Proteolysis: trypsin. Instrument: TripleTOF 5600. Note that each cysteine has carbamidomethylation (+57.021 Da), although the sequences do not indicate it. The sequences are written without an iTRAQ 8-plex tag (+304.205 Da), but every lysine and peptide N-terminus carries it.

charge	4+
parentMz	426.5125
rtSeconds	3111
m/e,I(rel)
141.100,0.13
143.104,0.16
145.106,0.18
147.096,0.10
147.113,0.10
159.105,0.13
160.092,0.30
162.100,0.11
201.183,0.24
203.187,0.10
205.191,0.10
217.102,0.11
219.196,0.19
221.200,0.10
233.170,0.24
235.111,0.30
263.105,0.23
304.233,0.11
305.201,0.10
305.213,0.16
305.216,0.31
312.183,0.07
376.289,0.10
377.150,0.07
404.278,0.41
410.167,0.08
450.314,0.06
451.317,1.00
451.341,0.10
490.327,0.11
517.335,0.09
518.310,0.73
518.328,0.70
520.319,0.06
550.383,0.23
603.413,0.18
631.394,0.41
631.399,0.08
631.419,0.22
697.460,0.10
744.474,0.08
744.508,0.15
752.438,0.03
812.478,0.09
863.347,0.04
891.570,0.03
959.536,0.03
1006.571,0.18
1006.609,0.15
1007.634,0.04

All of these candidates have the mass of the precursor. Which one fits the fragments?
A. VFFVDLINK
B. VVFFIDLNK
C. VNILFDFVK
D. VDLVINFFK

VNILFDFVK, choice C. Totals of matched b and y ions: 2 for A, 2 for B, 10 for C and 2 for D.

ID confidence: confident
Annotation: {"305.213": "intact tag", "376.289": "a1", "404.278": "b1", "410.167": "int FDF", "451.317": "y1", "490.327": "a2", "518.328": "b2", "550.383": "y2", "603.413": "a3", "631.399": "b3", "697.460": "y3", "744.474": "b4", "812.478": "y4", "891.570": "b5", "959.536": "y5", "1006.571": "b6"}